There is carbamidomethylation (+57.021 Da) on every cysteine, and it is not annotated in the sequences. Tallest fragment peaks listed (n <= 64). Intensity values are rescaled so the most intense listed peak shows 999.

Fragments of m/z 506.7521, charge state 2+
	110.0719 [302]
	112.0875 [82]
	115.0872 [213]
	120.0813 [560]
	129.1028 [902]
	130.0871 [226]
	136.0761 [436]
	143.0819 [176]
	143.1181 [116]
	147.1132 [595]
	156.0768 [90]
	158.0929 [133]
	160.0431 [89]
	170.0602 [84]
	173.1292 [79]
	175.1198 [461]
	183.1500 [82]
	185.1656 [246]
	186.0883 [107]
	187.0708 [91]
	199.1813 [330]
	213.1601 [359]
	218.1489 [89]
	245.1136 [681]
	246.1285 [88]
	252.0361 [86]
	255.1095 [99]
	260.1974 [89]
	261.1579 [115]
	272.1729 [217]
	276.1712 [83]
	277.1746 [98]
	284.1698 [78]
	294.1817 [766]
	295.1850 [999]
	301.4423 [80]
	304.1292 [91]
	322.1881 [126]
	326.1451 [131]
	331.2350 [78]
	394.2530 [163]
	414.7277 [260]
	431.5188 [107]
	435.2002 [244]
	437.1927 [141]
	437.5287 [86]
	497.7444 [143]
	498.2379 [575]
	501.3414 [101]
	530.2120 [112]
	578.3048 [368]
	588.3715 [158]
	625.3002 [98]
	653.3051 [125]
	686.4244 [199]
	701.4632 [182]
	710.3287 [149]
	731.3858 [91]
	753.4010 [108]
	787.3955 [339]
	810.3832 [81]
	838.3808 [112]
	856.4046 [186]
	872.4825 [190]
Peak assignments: 498.2379 -> parent-NH3^2, 120.0813 -> imm. F, 175.1198 -> y1, 136.0761 -> imm. Y, 578.3048 -> y5, 435.2002 -> b3, 856.4046 -> y7, 710.3287 -> b6, 497.7444 -> parent-H2O^2, 158.0929 -> y1-NH3, 653.3051 -> b5, 838.3808 -> b7, 112.0875 -> imm. R-NH3
Peptide call: RYDAFGQR [95%]
Modified residues: none
Chemical formula: C44H65N15O13
Calculated monoisotopic mass: 1011.4886 Da
Matched intensity: 25%
Backbone bonds with an ion: 5 of 7
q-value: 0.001
Protein match: Ependymin-like 1 (epdl1, F1RA32)
Taxon: Danio rerio
Residues whose order the peaks leave open: Y2-D3, A4-F5

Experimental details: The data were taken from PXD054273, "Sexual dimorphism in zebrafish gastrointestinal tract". The sample was taken from Danio rerio. Conditions of this sample: material: gastrointestinal tract. Digestion enzyme: trypsin. Spectra were recorded on Q Exactive HF using HCD fragmentation.